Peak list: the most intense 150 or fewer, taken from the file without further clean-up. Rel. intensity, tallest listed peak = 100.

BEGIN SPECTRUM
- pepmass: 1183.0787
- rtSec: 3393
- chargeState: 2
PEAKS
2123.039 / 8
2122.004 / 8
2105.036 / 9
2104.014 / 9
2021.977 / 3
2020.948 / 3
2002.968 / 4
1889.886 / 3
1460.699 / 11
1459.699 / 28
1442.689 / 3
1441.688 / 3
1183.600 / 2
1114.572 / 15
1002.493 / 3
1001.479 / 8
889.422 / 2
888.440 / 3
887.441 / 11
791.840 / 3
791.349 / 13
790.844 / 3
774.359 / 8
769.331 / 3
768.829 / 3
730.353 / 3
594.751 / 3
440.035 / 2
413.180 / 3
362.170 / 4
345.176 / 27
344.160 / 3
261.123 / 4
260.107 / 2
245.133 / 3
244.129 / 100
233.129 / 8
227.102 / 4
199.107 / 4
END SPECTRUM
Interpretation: IMQTYHINISGSNPYTSITPQ
Est. probability: 90%
PTMs: none | Molecular formula: C104H161N27O34S | Theoretical neutral mass: 2364.1420 Da | Matched intensity: 82% | Backbone bonds with an ion: 7 of 20 | Precursor neutral mass: 2364.143 Da | Termini: one end was not made by the enzyme
Fragment matches: 244.129 [y2], 345.176 [y3], 774.359 [b6], 887.441 [b7], 1001.479 [b8], 1114.572 [b9], 1459.699 [b13], 730.353 [b13²⁺], 2122.004 [b19], 227.102 [y2-NH3], 889.422 [y8-NH3], 1441.688 [b13-H2O], 1889.886 [b17-H2O], 2002.968 [b18-H2O], 2104.014 [b19-H2O], 199.107 [TP internal], 233.129 [PY-CO internal], 260.107 [MQ internal], 261.123 [PY internal], 344.160 [PYT-H2O internal], 362.170 [PYT internal], 245.133 [y2 M+1], 888.440 [b7 M+1], 1442.689 [b13-H2O M+1], 1460.699 [b13 M+1]

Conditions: The sample comes from Xenopus laevis. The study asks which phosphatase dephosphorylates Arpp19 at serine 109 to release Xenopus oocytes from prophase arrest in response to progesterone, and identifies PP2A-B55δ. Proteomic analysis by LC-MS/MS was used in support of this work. Proteins were cut into peptides with trypsin. Analysis was carried out on Q Exactive Plus.